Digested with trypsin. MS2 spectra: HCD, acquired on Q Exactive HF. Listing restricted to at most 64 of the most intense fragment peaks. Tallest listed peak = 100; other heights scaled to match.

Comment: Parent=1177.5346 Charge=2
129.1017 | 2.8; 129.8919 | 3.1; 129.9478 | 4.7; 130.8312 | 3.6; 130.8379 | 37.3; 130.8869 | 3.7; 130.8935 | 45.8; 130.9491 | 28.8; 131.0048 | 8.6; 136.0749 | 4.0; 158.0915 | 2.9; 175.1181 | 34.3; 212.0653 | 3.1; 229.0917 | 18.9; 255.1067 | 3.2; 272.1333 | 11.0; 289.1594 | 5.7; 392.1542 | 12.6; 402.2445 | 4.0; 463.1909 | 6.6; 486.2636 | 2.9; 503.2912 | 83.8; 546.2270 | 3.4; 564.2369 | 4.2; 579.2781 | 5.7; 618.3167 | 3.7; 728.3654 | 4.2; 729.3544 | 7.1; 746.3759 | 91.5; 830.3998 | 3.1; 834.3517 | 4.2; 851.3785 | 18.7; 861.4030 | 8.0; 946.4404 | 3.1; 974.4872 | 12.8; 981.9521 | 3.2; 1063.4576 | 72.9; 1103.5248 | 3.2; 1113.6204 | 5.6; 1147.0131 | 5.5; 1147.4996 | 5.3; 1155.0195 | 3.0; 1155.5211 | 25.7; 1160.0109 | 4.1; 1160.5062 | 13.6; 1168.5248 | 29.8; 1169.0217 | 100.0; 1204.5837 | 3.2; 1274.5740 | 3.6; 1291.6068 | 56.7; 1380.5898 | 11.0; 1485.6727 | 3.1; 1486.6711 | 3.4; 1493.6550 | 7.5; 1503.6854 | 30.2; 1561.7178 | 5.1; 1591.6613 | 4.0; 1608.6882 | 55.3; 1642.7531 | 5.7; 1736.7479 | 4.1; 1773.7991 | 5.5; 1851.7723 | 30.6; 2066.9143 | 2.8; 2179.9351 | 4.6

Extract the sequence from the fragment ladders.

From precursor m/z 1177.5346 and charge 2+, the neutral mass comes to 2353.055 Da.

y ladder as read from the C-terminus, with water plus a proton (19.018) as the base:
y1 175.1181: +156.1003 = R
y2 289.1594: +114.0413 = N
y3 402.2445: +113.0851 = L/I
y4 503.2912: +101.0467 = T
y5 618.3167: +115.0255 = D
y6 746.3759: +128.0592 = Q
y7 861.4030: +115.0271 = D
y8 974.4872: +113.0842 = L/I
y9 1103.5248: +129.0376 = E
y10 1204.5837: +101.0589 = T
y11 1291.6068: +87.0231 = S
y13 1503.6854: +212.0786 = a gap that could be D + P
What is left from the last y ion to MH+: 850.38 = a gap, not read here

We read the b series from the N-terminus, starting from a proton (1.007):
b2 229.0917: +228.0844 = a gap that could be M + P, or N + N
b3 392.1542: +163.0625 = Y
b4 463.1909: +71.0367 = A
b5 564.2369: +101.0460 = T
b7 851.3785: +287.1416 = a gap that could be M + R, or T + W
b9 1063.4576: +212.0791 = a gap that could be D + P
b? 1380.5898: +317.1322 = a gap that could be M + W
b? 1493.6550: +113.0652 = L/I
b? 1608.6882: +115.0332 = D
b? 1736.7479: +128.0597 = Q
b? 1851.7723: +115.0244 = D
b? 2179.9351: +328.1628 = a gap, not read here
Interval from the last b ion to the full peptide (MH+ less H2O): 156.12 = R

Combined: [228.0844 Da]YAT[287.1416 Da][212.0791 Da]STELDQDTLNR. These steps give only the mass of each gap. Any L could be I.

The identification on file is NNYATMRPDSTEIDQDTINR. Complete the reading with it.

NN weighs 228.086, for the gap of 228.0844.
MR weighs 287.142, for the gap of 287.1416.
PD weighs 212.080, for the gap of 212.0791.
The whole peptide comes to 2353.060 Da, against 2353.055 measured.

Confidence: 0.99
Annotation:
m/z 136.0749: imm Y
m/z 158.0915: y(1)-NH3+
m/z 175.1181: y(1)+
m/z 212.0653: b(2)-NH3+
m/z 229.0917: b(2)+
m/z 272.1333: y(2)-NH3+
m/z 289.1594: y(2)+
m/z 392.1542: b(3)+
m/z 402.2445: y(3)+
m/z 463.1909: b(4)+
m/z 486.2636: y(4)-NH3+
m/z 503.2912: y(4)+
m/z 546.2270: b(5)-H2O+
m/z 564.2369: b(5)+
m/z 618.3167: y(5)+
m/z 728.3654: y(6)-H2O+
m/z 729.3544: y(6)-NH3+
m/z 746.3759: y(6)+
m/z 830.3998: y(14)++
m/z 834.3517: b(7)-NH3+
m/z 851.3785: b(7)+
m/z 861.4030: y(7)+
m/z 946.4404: y(16)++
m/z 974.4872: y(8)+
m/z 981.9521: y(17)++
m/z 1063.4576: b(9)+
m/z 1103.5248: y(9)+
m/z 1168.5248: p-H2O++
m/z 1169.0217: p-NH3++
m/z 1204.5837: y(10)+
m/z 1274.5740: y(11)-NH3+
m/z 1291.6068: y(11)+
m/z 1380.5898: b(12)+
m/z 1485.6727: y(13)-H2O+
m/z 1486.6711: y(13)-NH3+
m/z 1493.6550: b(13)+
m/z 1503.6854: y(13)+
m/z 1591.6613: b(14)-NH3+
m/z 1608.6882: b(14)+
m/z 1642.7531: y(14)-NH3+
m/z 1736.7479: b(15)+
m/z 1773.7991: y(15)-NH3+
m/z 1851.7723: b(16)+
m/z 2179.9351: b(19)+